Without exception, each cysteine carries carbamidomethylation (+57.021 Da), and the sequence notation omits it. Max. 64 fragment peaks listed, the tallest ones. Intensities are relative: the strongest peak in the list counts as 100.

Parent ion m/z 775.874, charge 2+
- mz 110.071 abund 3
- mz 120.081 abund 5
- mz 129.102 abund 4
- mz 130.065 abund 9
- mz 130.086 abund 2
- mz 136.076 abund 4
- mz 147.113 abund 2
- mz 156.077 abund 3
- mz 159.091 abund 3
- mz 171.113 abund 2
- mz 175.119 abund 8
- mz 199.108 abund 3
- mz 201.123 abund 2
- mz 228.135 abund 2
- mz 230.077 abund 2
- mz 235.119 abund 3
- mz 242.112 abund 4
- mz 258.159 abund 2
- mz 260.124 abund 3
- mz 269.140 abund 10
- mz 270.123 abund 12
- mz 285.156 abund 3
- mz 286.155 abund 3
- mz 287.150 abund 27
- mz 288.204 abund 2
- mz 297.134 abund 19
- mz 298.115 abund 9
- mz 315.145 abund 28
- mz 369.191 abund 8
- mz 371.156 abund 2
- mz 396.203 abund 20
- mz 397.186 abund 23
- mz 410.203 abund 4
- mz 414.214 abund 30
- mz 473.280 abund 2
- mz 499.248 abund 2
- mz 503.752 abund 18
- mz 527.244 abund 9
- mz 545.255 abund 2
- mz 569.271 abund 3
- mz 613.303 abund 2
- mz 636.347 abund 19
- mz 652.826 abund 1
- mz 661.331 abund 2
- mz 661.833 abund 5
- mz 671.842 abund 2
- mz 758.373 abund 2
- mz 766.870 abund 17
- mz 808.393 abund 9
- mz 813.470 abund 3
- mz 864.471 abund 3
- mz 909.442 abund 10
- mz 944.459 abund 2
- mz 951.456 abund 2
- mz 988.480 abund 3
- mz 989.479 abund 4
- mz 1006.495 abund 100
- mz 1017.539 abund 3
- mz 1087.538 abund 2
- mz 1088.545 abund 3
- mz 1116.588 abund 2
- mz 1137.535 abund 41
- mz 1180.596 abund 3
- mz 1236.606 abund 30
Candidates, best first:
#1 QWVMPTGDYANLR: firm, 99%
PTMs: none; Molecular formula: C69H103N19O20S; Calculated mass: 1549.7347 Da; Share of listed intensity explained: 80%; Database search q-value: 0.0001; From protein: PQQ-dependent dehydrogenase, methanol/ethanol family (EHO51_13105, A0A3G8M8R4)
Peak identities:
136.076 → imm(Y)
159.091 → imm(W)
171.113 → internal PT-CO
175.119 → y(1)+
199.108 → internal PT
228.135 → internal NL
258.159 → internal WV-CO
286.155 → internal WV
287.150 → a(2)+
288.204 → y(2)+
297.134 → b(2)-H2O+
298.115 → b(2)-NH3+
315.145 → b(2)+
371.156 → internal PTGD
396.203 → b(3)-H2O+
397.186 → b(3)-NH3+
414.214 → b(3)+
473.280 → y(4)+
503.752 → y(9)++
527.244 → b(4)-H2O+
545.255 → b(4)+
569.271 → y(10)++
636.347 → y(5)+
766.870 → precursor-H2O++
808.393 → y(7)+
909.442 → y(8)+
988.480 → y(9)-H2O+
989.479 → y(9)-H2O+ isotope
1006.495 → y(9)+
1137.535 → y(10)+
1236.606 → y(11)+

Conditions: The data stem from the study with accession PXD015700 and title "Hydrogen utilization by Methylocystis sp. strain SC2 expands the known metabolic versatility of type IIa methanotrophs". Sample origin: Methylocystis hydrogenophila. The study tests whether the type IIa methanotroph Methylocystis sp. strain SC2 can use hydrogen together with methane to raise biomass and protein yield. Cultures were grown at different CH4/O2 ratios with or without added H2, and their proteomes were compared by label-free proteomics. Conditions of this sample: strain: SC2; material: cells. The protein sample was treated with trypsin for digestion. MS instrument: Q Exactive.